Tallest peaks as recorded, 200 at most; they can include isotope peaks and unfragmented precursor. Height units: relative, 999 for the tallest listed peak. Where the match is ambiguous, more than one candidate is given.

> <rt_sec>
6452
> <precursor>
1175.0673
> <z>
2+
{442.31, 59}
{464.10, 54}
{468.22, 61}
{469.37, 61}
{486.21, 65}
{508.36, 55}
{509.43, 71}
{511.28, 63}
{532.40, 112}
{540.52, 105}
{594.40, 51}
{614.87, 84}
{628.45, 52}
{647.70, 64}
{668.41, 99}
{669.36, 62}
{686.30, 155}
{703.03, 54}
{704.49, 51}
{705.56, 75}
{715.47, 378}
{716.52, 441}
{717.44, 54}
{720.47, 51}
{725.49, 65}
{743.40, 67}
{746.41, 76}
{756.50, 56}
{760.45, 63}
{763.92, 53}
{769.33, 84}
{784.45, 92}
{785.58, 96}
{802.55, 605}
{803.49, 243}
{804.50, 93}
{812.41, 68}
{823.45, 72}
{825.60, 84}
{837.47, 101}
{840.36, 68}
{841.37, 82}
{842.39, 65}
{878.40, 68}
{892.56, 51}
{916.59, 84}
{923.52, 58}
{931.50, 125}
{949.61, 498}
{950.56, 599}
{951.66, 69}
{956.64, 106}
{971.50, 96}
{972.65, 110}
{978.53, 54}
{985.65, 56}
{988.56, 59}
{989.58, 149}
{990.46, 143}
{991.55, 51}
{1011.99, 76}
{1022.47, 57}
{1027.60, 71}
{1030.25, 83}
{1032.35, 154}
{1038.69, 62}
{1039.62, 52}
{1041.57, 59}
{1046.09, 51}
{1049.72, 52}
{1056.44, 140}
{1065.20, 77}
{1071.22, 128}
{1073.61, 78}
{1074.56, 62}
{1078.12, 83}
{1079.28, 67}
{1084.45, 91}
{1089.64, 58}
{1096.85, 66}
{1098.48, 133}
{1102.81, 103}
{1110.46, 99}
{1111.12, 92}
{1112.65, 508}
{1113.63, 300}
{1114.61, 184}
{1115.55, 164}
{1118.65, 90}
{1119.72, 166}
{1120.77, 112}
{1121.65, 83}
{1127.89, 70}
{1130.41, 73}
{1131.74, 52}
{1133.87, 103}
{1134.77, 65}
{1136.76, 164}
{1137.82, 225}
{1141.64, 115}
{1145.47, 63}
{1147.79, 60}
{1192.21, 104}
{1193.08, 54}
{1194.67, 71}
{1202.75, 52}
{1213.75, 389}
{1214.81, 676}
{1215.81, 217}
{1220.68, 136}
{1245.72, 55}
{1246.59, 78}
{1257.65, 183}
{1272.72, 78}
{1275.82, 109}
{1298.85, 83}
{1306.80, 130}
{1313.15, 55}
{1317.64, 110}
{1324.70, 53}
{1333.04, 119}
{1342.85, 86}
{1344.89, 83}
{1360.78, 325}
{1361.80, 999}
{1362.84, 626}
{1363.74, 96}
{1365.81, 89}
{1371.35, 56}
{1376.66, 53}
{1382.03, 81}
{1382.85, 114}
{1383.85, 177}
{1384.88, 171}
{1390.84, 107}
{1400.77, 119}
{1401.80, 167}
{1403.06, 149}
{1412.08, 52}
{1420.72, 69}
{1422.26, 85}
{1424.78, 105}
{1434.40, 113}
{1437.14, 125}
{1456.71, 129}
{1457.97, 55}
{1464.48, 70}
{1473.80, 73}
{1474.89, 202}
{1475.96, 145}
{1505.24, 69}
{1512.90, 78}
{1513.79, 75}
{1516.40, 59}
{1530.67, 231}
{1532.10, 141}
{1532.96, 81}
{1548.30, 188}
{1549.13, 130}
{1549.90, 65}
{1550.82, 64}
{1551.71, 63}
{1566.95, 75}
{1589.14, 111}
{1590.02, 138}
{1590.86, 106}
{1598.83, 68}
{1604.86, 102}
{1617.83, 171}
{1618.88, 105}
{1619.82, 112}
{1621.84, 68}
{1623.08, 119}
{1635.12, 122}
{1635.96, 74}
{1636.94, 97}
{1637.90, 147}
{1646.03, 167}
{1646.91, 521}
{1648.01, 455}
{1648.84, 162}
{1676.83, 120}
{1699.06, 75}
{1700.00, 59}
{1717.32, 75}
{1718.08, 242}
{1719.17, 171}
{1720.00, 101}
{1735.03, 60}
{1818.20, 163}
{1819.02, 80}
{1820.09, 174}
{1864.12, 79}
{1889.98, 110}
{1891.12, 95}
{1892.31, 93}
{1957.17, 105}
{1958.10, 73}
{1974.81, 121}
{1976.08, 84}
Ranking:
#1 MLDTATAGDIFTYFSPEIQTK [strong, 90%]
Mods: none
Molecular formula: C106H161N23O35S
Theoretical neutral mass: 2348.1246 Da
Matched intensity: 17%
Order taken from the database: M1-A5, T6-A7, G8-D9, P16-K21
Annotated peaks: 532.40 b5, 704.49 b7, 715.47 y6, 743.40 b8-H2O, 802.55 y7, 803.49 y7 isotope, 949.61 y8, 971.50 b10-H2O, 989.58 b10, 1112.65 y9, 1113.63 y9 isotope, 1118.65 b11-H2O, 1136.76 b11, 1213.75 y10, 1360.78 y11, 1400.77 b13, 1473.80 y12, 1646.03 y14

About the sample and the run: The study's record names Mesomycoplasma hyopneumoniae 232 and Mycoplasma feriruminatoris. Sample conditions: strain: 232; material: cells; medium: Hayflick medium without glucose with 0.5% sodium pyruvate; time: 48 h growth. Enzymatic digestion was performed using trypsin. Run on LTQ Orbitrap Velos, fragmented with CID. Fragment m/z values are accurate only to about 0.5.